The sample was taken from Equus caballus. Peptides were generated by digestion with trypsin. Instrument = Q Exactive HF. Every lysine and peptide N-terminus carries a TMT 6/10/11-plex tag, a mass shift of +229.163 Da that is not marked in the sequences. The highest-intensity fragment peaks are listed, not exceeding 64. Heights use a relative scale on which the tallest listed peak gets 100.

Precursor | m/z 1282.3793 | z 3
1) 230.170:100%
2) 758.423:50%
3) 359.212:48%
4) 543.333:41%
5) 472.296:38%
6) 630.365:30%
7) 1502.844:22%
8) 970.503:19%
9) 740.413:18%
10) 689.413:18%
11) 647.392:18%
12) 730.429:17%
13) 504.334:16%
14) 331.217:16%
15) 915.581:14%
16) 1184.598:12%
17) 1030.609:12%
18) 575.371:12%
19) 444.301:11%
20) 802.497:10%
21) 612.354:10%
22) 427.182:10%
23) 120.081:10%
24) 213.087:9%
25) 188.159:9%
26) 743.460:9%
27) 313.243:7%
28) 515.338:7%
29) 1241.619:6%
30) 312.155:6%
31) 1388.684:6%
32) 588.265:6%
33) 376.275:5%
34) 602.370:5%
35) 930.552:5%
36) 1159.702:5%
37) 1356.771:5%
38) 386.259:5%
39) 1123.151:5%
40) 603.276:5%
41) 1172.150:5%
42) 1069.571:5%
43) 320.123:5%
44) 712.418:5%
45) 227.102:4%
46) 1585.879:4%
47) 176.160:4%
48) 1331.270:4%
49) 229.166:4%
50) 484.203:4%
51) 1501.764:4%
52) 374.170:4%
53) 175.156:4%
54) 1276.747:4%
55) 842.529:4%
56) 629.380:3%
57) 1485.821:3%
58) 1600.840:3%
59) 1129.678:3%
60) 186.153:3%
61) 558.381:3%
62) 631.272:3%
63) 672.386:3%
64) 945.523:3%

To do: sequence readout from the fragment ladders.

Neutral mass 3844.116 Da (precursor m/z 1282.3793, 3+).

From the C-terminus, the y series, with water plus one proton (19.018) as its origin:
y2 504.334: +485.316 = possibly K(+229.16) + Q
y3 575.371: +71.037 = A
y4 689.413: +114.042 = N
y5 802.497: +113.084 = L/I
y6 915.581: +113.084 = L/I
y7 1030.609: +115.028 = D
y8 1129.678: +99.069 = V
y9 1276.747: +147.069 = F
y11 1502.844: +226.097 = possibly E + P
MH+ exceeds the last y ion by 2342.28, corresponding to a gap of unknown composition

The b series is read from the N-terminus and starts from a proton (1.007):
b1 359.212: +358.205 = E with the terminal +229.16
b2 472.296: +113.084 = L/I
b3 543.333: +71.037 = A
b4 630.365: +87.032 = S
b5 758.423: +128.058 = Q
b7 970.503: +212.080 = possibly D + P
b8 1069.571: +99.068 = V
b9 1184.598: +115.027 = D
b10 1241.619: +57.021 = G
b11 1388.684: +147.065 = F
b12 1501.764: +113.080 = L/I
b13 1600.840: +99.076 = V

Between the cleavages of b 1600.840 and y 1502.844, by the precursor mass: 742.45 = a gap of unknown composition

So far the sequence reads ELASQ[212.080]VDGFLV[742.45][226.097]FVDLLNA[485.316], with masses in place of the unread parts. Read L as L or I.

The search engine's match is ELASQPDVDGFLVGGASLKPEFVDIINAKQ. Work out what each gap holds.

Gap 212.080 -> PD (212.080)
Gap 742.45 -> GGASLK(tmt) (742.454)
Gap 226.097 -> PE (226.095)
Gap 485.316 -> K(tmt)Q (485.316)
Whole peptide: calculated 3844.123 Da, measured 3844.116.

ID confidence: near certain
Marked peaks:
ion	m/z
Imm-F	120.081
int(PD)	213.087
int(PE)	227.102
whole tag	230.170
int(PDV)	312.155
int(DGF)	320.123
a1	331.217
b1	359.212
int(PEF)	374.170
int(PDVD)	427.182
a2	444.301
b2	472.296
int(PDVDG)	484.203
y2	504.334
a3	515.338
b3	543.333
int(SLK)	558.381
y3	575.371
int(PEFVD)	588.265
a4	602.370
b4-H2O	612.354
b4	630.365
int(PDVDGF)	631.272
y4-NH3	672.386
y4	689.413
a5	730.429
b5-H2O	740.413
b5	758.423
y5	802.497
y6	915.581
y12^2+	930.552
b7	970.503
y7	1030.609
b8	1069.571
y17^2+	1123.151
y8	1129.678
b19^2+	1172.150
b9	1184.598
b10	1241.619
y9	1276.747
y21^2+	1331.270
b11	1388.684
y11-NH3	1485.821
b12	1501.764
y11	1502.844
b13	1600.840